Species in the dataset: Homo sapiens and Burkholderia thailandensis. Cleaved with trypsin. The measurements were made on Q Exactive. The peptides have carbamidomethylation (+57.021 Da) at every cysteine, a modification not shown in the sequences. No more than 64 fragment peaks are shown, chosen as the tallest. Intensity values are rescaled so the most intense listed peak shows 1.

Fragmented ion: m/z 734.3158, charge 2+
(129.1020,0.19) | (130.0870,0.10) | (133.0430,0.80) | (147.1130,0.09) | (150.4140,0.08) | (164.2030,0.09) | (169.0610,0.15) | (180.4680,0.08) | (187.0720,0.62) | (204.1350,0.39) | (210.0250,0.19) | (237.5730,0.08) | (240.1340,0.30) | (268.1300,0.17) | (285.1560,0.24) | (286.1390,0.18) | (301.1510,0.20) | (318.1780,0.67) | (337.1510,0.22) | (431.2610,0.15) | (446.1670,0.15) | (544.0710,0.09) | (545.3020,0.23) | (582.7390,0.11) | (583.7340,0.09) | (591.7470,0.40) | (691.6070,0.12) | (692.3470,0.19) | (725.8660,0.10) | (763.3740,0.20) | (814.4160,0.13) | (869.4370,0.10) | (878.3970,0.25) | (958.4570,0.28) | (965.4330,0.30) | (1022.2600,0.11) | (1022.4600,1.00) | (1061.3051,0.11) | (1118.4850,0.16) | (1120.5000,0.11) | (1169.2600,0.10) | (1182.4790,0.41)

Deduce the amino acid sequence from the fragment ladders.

Precursor m/z = 734.3158, charge = 2+, neutral mass = 1466.617 Da.

y ions: C-terminus first, starting mass water plus a proton (19.018):
y1 147.1130: +128.0952 = K
y2 204.1350: +57.0220 = G
y3 318.1780: +114.0430 = N
y4 431.2610: +113.0830 = L/I
y5 545.3020: +114.0410 = N
y6 692.3470: +147.0450 = M(+15.99)
y7 763.3740: +71.0270 = A
y8 878.3970: +115.0230 = D
y9 965.4330: +87.0360 = S
y10 1022.4600: +57.0270 = G
y11 1182.4790: +160.0190 = C(+57.02)
Taking the last y ion from MH+ leaves 285.15 = possibly E + R, or V + W (order not shown)

b ladder from the N-terminus, baseline proton = 1.007:
b? 187.0720: +186.0647 = possibly W, or A + D, or E + G (order not shown)
b? 286.1390: +99.0670 = V
b? 446.1670: +160.0280 = C(+57.02)

Sequence with mass gaps: [gap 186.0647]VCGSDAM(ox)NLNGK. I and L are not distinguished.

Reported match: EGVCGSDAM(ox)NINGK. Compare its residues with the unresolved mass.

- EG: calculated 186.064, observed 186.0647
The whole peptide comes to 1466.613 Da, against 1466.617 measured.

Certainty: near certain
Fragment ions: 147.1130 = y(1)+ +K, 204.1350 = y(2)+ +G, 318.1780 = y(3)+ +N, 431.2610 = y(4)+ +I, 545.3020 = y(5)+ +N, 692.3470 = y(6)+ +M(ox), 763.3740 = y(7)+ +A, 878.3970 = y(8)+ +D, 965.4330 = y(9)+ +S, 1022.4600 = y(10)+ +G, 1182.4790 = y(11)+ +C, 591.7470 = y(11)++, 187.0720 = b(2)+ +EG, 286.1390 = b(3)+ +V, 446.1670 = b(4)+ +C, 129.1020 = y(1)-H2O+, 130.0870 = y(1)-NH3+, 301.1510 = y(3)-NH3+, 958.4570 = y(10)-CH4SO+, 1118.4850 = y(11)-CH4SO+, 582.7390 = y(11)-H2O++, 169.0610 = b(2)-H2O+, 268.1300 = b(3)-H2O+, 285.1560 = int(ING), 133.0430 = imm. C(cam)